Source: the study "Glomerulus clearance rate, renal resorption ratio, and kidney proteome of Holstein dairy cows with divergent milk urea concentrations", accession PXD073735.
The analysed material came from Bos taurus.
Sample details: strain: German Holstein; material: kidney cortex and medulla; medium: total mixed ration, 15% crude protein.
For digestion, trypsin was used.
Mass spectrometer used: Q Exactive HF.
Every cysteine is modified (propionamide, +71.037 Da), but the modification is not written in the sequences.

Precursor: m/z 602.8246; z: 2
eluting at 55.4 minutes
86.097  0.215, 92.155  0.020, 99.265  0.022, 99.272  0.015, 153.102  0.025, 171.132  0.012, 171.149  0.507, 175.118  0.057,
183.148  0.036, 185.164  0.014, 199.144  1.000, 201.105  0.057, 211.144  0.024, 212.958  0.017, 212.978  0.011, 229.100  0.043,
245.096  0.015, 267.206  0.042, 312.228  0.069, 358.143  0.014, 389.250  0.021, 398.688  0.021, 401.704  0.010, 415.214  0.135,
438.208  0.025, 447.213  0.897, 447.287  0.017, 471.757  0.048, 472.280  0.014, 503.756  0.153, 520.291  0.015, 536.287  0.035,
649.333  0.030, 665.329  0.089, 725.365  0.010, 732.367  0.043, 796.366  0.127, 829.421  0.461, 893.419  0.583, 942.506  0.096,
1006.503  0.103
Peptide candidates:
1. VVLPMEM(+15.99)TIR, uncertain, 55%
2. VVLPM(+15.99)EMTIR, uncertain, 45%
Too few site-determining ions to place the modification firmly.
Observed mass: 1203.635 Da
Peak annotations under the best match:
imm. L/I	86.10
a(2)	171.15
y(1)	175.12
int(LP-CO)	183.15
b(2)	199.14
int(PM-CO)	201.11
int(LP)	211.14
int(PM)	229.10
b(3)	312.23
int(PME)	358.14
y(3)	389.25
y(6)^2	398.69
y(7)-CH4SO^2	415.21
y(7)-H2O^2	438.21
y(7)^2	447.21
y(8)-CH4SO^2	471.76
y(8)^2	503.76
y(4)	536.29
y(5)	665.33
y(6)-CH4SO	732.37
y(6)	796.37
y(7)-CH4SO	829.42
y(7)	893.42
y(8)-CH4SO	942.51
y(8)	1006.50